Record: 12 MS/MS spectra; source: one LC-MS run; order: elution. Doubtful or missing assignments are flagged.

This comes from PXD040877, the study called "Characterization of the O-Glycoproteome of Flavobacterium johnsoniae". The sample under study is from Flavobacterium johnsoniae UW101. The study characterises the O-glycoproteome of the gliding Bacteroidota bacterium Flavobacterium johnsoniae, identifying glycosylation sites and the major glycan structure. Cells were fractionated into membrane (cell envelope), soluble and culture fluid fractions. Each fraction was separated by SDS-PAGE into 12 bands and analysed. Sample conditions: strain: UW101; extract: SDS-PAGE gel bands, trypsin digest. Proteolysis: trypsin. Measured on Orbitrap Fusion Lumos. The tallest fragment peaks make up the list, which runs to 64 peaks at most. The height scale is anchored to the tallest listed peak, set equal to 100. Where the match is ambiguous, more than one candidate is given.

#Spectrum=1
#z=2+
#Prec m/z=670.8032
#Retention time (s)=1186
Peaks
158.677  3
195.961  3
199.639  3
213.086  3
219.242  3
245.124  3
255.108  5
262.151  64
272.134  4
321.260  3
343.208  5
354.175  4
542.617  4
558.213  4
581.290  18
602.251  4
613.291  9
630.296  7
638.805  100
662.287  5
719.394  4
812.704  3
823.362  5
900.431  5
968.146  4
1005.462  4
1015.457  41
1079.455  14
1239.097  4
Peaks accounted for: 245.12 -> y2-NH3 | 255.11 -> b2-NH3 | 262.15 -> y2 | 272.13 -> b2 | 343.21 -> a3 | 354.18 -> b3-NH3 | 581.29 -> y10-CH4SO^2+ | 613.29 -> y10^2+ | 638.81 -> precursor-CH4SO^2+ | 662.29 -> precursor-NH3^2+ | 823.36 -> y7 | 900.43 -> b8-CH4SO | 1015.46 -> b9-CH4SO | 1079.46 -> b9
Proposed sequence: DRVM[Oxidation]FQGNDSR [90%]
Chemical formula: C53H85N19O20S
Bond coverage: 4 of 10
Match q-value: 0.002
Observed mass: 1339.592 Da

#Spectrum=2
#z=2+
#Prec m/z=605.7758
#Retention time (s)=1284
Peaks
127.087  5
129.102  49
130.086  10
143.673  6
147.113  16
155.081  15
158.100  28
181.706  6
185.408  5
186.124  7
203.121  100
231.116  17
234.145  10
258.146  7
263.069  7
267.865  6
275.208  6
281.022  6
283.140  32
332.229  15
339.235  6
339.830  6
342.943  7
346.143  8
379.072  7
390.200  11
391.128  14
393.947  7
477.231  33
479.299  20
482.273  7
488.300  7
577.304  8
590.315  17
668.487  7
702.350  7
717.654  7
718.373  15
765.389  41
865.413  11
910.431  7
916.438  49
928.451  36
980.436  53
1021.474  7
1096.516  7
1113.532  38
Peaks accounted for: 129.10 -> y1-H2O | 130.09 -> y1-NH3 | 147.11 -> y1 | 203.12 -> a2 | 231.12 -> b2 | 258.15 -> y2-H2O | 346.14 -> b3 | 390.20 -> y3 | 391.13 -> int DM[Oxidation]Q | 477.23 -> y4 | 590.32 -> y5 | 718.37 -> y6 | 865.41 -> y7 | 916.44 -> y8-CH4SO | 980.44 -> y8
Proposed sequence: MVDM[Oxidation]QLSNEK [99%]
Chemical formula: C48H83N13O19S2
Bond coverage: 7 of 9
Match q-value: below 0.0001
Observed mass: 1209.537 Da

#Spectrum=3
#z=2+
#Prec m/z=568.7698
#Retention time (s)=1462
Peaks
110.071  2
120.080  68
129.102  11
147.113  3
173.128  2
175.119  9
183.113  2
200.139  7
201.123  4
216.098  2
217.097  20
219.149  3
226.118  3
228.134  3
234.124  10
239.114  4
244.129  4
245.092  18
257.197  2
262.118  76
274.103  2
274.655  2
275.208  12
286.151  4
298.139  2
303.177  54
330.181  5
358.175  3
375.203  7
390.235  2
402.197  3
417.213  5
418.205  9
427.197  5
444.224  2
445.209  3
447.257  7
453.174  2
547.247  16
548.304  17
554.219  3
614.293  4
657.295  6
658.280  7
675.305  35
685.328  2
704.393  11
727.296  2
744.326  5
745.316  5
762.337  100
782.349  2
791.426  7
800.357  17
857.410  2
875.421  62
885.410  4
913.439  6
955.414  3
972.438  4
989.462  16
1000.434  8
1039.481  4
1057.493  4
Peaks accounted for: 120.08 -> immonium F | 173.13 -> int LS-CO | 175.12 -> y1 | 183.11 -> int LS-H2O | 200.14 -> int NL-CO | 201.12 -> int LS | 216.10 -> int SQ | 228.13 -> int NL | 234.12 -> a2 | 245.09 -> b2-NH3 | 262.12 -> b2 | 286.15 -> y2-NH3 | 303.18 -> y2 | 358.18 -> b3-NH3 | 375.20 -> b3 | 418.21 -> y3 | 444.22 -> b4-H2O | 445.21 -> b4-NH3 | 547.25 -> y4 | 657.30 -> y5-H2O | 658.28 -> y5-NH3 | 675.31 -> y5 | 744.33 -> y6-H2O | 745.32 -> y6-NH3 | 762.34 -> y6 | 857.41 -> y7-H2O | 875.42 -> y7 | 972.44 -> y8-NH3 | 989.46 -> y8
Proposed sequence: FNLSQEDQR [99%]
Chemical formula: C47H73N15O18
Bond coverage: 8 of 8
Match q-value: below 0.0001
Observed mass: 1135.525 Da

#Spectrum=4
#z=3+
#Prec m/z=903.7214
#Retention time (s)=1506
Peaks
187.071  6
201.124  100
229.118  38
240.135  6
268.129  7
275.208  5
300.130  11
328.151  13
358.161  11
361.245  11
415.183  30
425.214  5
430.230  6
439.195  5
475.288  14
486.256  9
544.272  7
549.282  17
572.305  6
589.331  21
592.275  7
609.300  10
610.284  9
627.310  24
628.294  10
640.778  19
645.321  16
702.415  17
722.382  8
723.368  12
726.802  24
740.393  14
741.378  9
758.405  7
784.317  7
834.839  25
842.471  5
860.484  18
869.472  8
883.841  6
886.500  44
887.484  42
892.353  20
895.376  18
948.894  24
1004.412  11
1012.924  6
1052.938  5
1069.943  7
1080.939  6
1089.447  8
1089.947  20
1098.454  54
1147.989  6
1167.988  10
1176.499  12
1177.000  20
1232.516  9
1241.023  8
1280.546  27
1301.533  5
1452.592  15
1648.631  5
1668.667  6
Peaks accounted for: 187.07 -> int EG | 201.12 -> a2 | 229.12 -> b2 | 275.21 -> y2 | 300.13 -> int GNQ | 358.16 -> b3 | 415.18 -> b4 | 549.28 -> y4 | 640.78 -> y11^2+ | 726.80 -> y13^2+ | 784.32 -> y14^2+ | 834.84 -> y15^2+ | 883.84 -> y16-NH3^2+ | 892.35 -> y16^2+ | 895.38 -> y7 | 948.89 -> y17^2+ | 1004.41 -> y18-NH3^2+ | 1012.92 -> y18^2+ | 1069.94 -> y19^2+ | 1080.94 -> b21^2+ | 1089.45 -> y20-H2O^2+ | 1089.95 -> y20-NH3^2+ | 1098.45 -> y20^2+ | 1147.99 -> y21^2+ | 1167.99 -> y22-NH3^2+ | 1176.50 -> y22^2+ | 1177.00 -> y22^2+ isotope | 1232.52 -> y23-NH3^2+ | 1241.02 -> y23^2+ | 1280.55 -> y11 | 1452.59 -> y13 | 1668.67 -> y15
Proposed sequence: DIEGVGNQLDTDGDGRGDAC[Carbamidomethyl]DNC[Carbamidomethyl]KK [99%]
Chemical formula: C104H169N35O46S2
Bond coverage: 15 of 24
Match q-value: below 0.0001
Observed mass: 2708.142 Da

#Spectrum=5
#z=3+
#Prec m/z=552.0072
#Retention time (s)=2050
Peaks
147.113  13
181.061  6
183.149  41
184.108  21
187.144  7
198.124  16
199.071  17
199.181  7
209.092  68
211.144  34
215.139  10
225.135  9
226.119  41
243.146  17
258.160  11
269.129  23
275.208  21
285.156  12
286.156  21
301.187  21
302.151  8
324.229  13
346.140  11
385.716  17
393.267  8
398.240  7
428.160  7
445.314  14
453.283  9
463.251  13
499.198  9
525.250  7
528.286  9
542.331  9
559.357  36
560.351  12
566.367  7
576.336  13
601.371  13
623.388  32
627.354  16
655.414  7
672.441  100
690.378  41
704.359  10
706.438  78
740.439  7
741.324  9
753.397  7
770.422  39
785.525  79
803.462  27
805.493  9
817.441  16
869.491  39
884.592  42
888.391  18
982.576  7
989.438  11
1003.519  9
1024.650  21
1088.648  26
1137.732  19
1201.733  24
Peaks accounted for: 147.11 -> y1 | 183.15 -> int PI-CO | 211.14 -> int PI | 225.14 -> b2-H2O | 226.12 -> b2-NH3 | 243.15 -> b2 | 275.21 -> y2 | 285.16 -> int ING | 324.23 -> int PIL | 385.72 -> b7^2+ | 393.27 -> y7^2+ | 398.24 -> int IING | 445.31 -> y4 | 453.28 -> b4 | 528.29 -> int PILGM[Oxidation] | 542.33 -> y5-NH3 | 559.36 -> y5 | 566.37 -> b5 | 601.37 -> y11^2+ | 623.39 -> b6 | 627.35 -> int PILGM[Oxidation]V | 655.41 -> y6-NH3 | 672.44 -> y6 | 706.44 -> y13^2+ | 753.40 -> b7-NH3 | 770.42 -> b7 | 785.53 -> y7 | 805.49 -> b8-CH4SO | 869.49 -> b8 | 884.59 -> y8 | 982.58 -> b9 | 1024.65 -> y10-CH4SO | 1088.65 -> y10 | 1137.73 -> y11-CH4SO | 1201.73 -> y11
Proposed sequence: NKPILGM[Oxidation]VIINGLKK [99%]
Chemical formula: C75H136N20O19S
Bond coverage: 11 of 14
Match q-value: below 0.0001
Observed mass: 1653.000 Da

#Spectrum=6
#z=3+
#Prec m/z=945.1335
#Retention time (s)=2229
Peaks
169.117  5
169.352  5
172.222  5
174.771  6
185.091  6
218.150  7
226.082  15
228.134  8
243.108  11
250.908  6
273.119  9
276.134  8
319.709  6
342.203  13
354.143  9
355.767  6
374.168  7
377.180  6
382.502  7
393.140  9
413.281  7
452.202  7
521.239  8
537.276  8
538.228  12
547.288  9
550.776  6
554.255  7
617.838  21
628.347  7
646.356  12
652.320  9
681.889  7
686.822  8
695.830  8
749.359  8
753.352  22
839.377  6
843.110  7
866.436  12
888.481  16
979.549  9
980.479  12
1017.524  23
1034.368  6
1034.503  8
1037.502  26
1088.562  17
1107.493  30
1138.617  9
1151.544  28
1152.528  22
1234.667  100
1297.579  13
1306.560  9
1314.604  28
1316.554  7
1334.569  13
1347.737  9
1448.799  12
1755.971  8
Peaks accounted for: 218.15 -> y2 | 226.08 -> b2-H2O | 273.12 -> int SNA | 342.20 -> int VEL | 354.14 -> b3-H2O | 374.17 -> int TSNA | 377.18 -> int FQT | 547.29 -> int PGTYK | 617.84 -> y11^2+ | 646.36 -> int PGTYKV | 979.55 -> y8 | 1234.67 -> y11 | 1448.80 -> y13
Proposed sequence: ENQTTSNAFQTYTIPGTYKVELEAK [60%]
Observed mass: 2832.379 Da

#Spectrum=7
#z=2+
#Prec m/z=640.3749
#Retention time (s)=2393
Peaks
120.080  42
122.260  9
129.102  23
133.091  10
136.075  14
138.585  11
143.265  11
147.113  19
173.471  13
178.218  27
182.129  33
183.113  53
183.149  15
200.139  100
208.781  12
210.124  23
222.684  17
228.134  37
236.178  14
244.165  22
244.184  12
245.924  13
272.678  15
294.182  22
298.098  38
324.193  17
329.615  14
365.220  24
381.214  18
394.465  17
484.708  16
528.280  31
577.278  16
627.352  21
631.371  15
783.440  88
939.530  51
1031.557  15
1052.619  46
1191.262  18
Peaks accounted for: 120.08 -> immonium F | 129.10 -> y1-H2O | 136.08 -> immonium Y | 147.11 -> y1 | 200.14 -> a2 | 210.12 -> b2-H2O | 228.13 -> b2 | 294.18 -> y2 | 324.19 -> b3-NH3 | 365.22 -> y3 | 381.21 -> b4-NH3 | 528.28 -> y4 | 627.35 -> y5 | 631.37 -> precursor-H2O^2+ | 783.44 -> y7 | 939.53 -> y9 | 1052.62 -> y10
Proposed sequence: QVLGVGVVYAFK [99%]
Chemical formula: C62H98N14O15
Bond coverage: 8 of 11
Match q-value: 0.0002
Observed mass: 1278.735 Da

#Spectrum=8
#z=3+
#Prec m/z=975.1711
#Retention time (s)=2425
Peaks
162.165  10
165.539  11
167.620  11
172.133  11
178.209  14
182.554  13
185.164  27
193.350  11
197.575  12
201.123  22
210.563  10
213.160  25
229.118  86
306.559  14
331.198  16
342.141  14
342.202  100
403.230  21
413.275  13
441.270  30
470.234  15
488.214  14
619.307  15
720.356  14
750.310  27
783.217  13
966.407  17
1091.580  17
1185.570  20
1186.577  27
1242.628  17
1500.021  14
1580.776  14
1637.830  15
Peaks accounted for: 185.16 -> int LV-CO | 201.12 -> a2 | 213.16 -> int LV | 229.12 -> b2 | 342.20 -> b3 | 403.23 -> y4 | 413.28 -> a4 | 441.27 -> b4 | 619.31 -> y6 | 720.36 -> y7 | 1185.57 -> y21^2+ | 1637.83 -> y15-H2O
Proposed sequence: VELVLPWTDNTHNWKSVIATTDAQGK [90%]
Chemical formula: C131H203N35O41
Bond coverage: 7 of 25
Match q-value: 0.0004
Observed mass: 2922.491 Da

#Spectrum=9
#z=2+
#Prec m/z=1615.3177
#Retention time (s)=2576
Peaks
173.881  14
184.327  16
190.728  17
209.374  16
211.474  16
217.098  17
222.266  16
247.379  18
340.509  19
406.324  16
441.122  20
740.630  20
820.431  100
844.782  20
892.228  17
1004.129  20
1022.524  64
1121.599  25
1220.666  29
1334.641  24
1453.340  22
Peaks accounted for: 820.43 -> y7 | 1022.52 -> y9 | 1121.60 -> y10 | 1220.67 -> y11
Proposed sequence: YFVNVNNAGFVPNTSGNTIVVTTPGTYQVR [60%]
Observed mass: 3228.621 Da

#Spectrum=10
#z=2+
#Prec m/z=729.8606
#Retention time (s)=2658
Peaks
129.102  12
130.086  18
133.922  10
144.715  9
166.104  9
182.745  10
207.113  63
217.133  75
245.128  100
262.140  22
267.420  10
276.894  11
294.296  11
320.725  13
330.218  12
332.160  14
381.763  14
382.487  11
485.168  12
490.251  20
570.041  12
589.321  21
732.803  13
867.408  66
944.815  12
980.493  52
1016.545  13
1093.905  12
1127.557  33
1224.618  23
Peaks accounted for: 129.10 -> y1-H2O | 130.09 -> y1-NH3 | 207.11 -> a2 | 217.13 -> int FP-CO | 245.13 -> int FP | 262.14 -> y2 | 332.16 -> b3 | 490.25 -> y4 | 589.32 -> y5 | 867.41 -> y7 | 980.49 -> y8 | 1127.56 -> y9 | 1224.62 -> y10
Proposed sequence: SFPFIYDVDIDK [99%]
Chemical formula: C70H99N13O21
Bond coverage: 7 of 11
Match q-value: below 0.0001
Observed mass: 1457.707 Da

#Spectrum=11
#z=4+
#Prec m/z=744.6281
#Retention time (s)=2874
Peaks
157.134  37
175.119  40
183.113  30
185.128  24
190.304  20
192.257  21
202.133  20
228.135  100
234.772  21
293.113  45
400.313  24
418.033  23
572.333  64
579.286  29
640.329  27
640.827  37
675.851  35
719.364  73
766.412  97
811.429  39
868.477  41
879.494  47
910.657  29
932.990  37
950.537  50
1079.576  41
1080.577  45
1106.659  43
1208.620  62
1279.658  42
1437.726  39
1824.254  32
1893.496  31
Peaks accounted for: 157.13 -> int IA-CO | 175.12 -> y1 | 185.13 -> int IA | 228.14 -> b2 | 293.11 -> int YE | 572.33 -> y4 | 640.33 -> y11^2+ | 640.83 -> y11^2+ isotope | 675.85 -> y12^2+ | 719.36 -> y13^2+ | 766.41 -> y6 | 811.43 -> y15^2+ | 879.49 -> y7 | 950.54 -> y8 | 1079.58 -> y9 | 1080.58 -> y9 isotope | 1208.62 -> y10 | 1279.66 -> y11 | 1437.73 -> y13
Proposed sequence: INISTYEQYEIALSAAEEALGHHIFR [90%]
Chemical formula: C134H203N35O42
Bond coverage: 12 of 25
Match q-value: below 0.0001
Observed mass: 2974.483 Da

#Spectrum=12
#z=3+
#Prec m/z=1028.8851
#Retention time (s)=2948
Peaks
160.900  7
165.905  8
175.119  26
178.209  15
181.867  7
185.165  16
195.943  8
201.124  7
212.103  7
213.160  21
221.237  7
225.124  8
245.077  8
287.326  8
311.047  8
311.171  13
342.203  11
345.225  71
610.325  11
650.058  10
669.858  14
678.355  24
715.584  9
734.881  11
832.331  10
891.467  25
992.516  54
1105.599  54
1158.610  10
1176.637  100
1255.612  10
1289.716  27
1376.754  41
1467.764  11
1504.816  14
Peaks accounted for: 175.12 -> y1 | 185.17 -> a2 | 201.12 -> int SI | 213.16 -> b2 | 245.08 -> int DE | 342.20 -> b3 | 345.23 -> y3 | 669.86 -> b12^2+ | 678.36 -> y6 | 891.47 -> y8 | 992.52 -> y9 | 1105.60 -> y10 | 1176.64 -> y11 | 1289.72 -> y12 | 1376.75 -> y13 | 1467.76 -> b13 | 1504.82 -> y14
Proposed sequence: IVEQMKPAVNLDELQSIAITNVFADGLR [99%]
Chemical formula: C136H226N36O43S
Bond coverage: 14 of 27
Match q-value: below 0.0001
Observed mass: 3083.633 Da